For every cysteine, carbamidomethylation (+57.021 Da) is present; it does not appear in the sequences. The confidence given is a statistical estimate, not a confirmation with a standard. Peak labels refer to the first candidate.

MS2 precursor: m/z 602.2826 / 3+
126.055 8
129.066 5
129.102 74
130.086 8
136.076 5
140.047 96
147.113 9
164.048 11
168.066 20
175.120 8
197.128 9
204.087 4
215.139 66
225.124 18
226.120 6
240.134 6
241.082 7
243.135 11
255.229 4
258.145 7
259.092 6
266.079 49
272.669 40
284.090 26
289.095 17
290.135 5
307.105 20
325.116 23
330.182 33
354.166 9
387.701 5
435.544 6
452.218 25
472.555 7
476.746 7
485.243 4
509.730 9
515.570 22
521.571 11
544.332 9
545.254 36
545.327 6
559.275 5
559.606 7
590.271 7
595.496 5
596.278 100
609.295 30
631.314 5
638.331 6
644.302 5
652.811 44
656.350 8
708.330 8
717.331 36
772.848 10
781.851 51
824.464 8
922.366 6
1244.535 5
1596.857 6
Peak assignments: 175.120 -> y1, 544.332 -> y5, 272.669 -> y5^2, 330.182 -> y6^2, 387.701 -> y7^2, 452.218 -> y8^2, 509.730 -> y9^2, 545.254 -> y10^2, 609.295 -> y11^2, 652.811 -> y12^2, 717.331 -> y13^2, 781.851 -> y14^2, 521.571 -> y14^3, 243.135 -> b2, 644.302 -> y12-17^2, 708.330 -> y13-18^2, 772.848 -> y14-18^2, 225.124 -> b2-18, 354.166 -> b3-18, 215.139 -> a2, 596.278 -> parent-18^3, 241.082 -> int EE-18, 259.092 -> int EE
Rank 1: ELEESKADEDDAAARR, 0.99
PTMs: none; Formula: C71H117N23O32; Theoretical neutral mass: 1803.8235 Da; Intensity explained: 52%; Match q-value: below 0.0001; From protein: Uncharacterized protein (NEMVEDRAFT_v1g233305, A7SK16); Location: 4-19; Organism: Nematostella vectensis; Observed mass: 1803.826 Da

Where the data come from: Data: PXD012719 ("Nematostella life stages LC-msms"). The sample is from Nematostella vectensis. Proteolytic enzyme: trypsin. Fragmentation was carried out by HCD, with Q Exactive as the instrument.